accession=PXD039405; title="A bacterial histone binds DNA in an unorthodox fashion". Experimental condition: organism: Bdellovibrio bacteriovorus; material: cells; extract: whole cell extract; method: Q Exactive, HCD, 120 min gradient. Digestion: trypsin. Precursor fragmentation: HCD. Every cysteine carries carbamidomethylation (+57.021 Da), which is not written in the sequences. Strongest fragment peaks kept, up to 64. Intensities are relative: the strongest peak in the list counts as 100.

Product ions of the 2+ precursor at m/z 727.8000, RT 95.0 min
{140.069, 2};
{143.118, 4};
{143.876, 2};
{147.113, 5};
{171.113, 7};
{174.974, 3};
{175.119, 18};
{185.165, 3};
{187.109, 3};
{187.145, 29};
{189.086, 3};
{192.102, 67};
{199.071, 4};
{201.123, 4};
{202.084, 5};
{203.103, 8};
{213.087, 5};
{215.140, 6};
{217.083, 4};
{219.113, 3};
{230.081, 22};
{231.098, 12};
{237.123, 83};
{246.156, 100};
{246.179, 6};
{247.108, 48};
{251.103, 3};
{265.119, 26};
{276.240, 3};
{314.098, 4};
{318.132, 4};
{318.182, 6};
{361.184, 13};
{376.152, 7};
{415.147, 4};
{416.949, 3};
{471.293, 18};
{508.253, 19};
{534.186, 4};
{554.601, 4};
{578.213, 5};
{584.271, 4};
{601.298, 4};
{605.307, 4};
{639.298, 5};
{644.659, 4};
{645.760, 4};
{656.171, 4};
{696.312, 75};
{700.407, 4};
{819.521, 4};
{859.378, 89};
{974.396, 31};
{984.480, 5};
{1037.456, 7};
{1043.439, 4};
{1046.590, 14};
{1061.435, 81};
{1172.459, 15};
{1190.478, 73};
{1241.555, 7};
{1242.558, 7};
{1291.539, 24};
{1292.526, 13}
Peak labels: y1 175.119, y2 246.156, y3 361.184, y4 508.253, y5 639.298, y6 696.312, y7 859.378, y8 974.396, y9 1061.435, y10 1190.478, y11 1291.539, b2 265.119, y10-H2O 1172.459, b2-H2O 247.108, b3-H2O 376.152, b5-H2O 578.213, a2 237.123, int. ES-CO 189.086, int. ES-H2O 199.071, int. TE-CO 203.103, int. TE-H2O 213.087, int. ES 217.083, int. TE 231.098, int. TES 318.132
Top candidate: YTESDYGMFDAR
Assignment confidence: 99%
Calculated monoisotopic mass: 1453.5820 Da | Mass error: +2.4 ppm | Cleavages seen: 11 of 11 | Protein: Uncharacterized protein (B9G79_11535, A0A1Z3N9L0) | Protein positions: 597-608 | Protein's organism: Bdellovibrio bacteriovorus | Observed mass: 1453.585 Da | Stretches of unproven order: none